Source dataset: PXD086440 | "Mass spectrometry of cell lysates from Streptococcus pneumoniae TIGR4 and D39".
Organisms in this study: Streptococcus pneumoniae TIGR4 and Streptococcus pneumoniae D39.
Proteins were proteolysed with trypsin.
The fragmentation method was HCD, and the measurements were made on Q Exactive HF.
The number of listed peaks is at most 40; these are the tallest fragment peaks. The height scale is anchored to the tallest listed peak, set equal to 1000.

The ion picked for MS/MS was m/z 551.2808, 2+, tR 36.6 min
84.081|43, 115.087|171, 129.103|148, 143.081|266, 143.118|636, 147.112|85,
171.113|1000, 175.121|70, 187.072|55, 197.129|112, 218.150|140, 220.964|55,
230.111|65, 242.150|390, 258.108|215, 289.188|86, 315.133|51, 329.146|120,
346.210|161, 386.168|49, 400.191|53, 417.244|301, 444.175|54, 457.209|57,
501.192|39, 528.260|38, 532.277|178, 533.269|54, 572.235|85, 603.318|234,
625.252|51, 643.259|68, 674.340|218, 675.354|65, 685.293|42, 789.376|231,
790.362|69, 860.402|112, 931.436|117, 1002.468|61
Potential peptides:
1) VAAADAADAGAAK - very strong
Matched intensity: 83%; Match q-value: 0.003; From protein: Large ribosomal subunit protein bL12 (rplL, Q04JZ4); Residues: 41-53; Organism: Streptococcus pneumoniae
Peaks accounted for: 147.112 y1 | 218.150 y2 | 289.188 y3 | 346.210 y4 | 417.244 y5 | 532.277 y6 | 603.318 y7 | 674.340 y8 | 789.376 y9 | 860.402 y10 | 931.436 y11 | 1002.468 y12 | 171.113 b2 | 242.150 b3 | 129.103 y1-H2O | 143.118 a2 | 115.087 int. AA-CO | 143.081 int. AA | 187.072 int. AD | 258.108 int. AAD | 315.133 int. ADAG | 329.146 int. AAAD | 84.081 Imm-K-NH3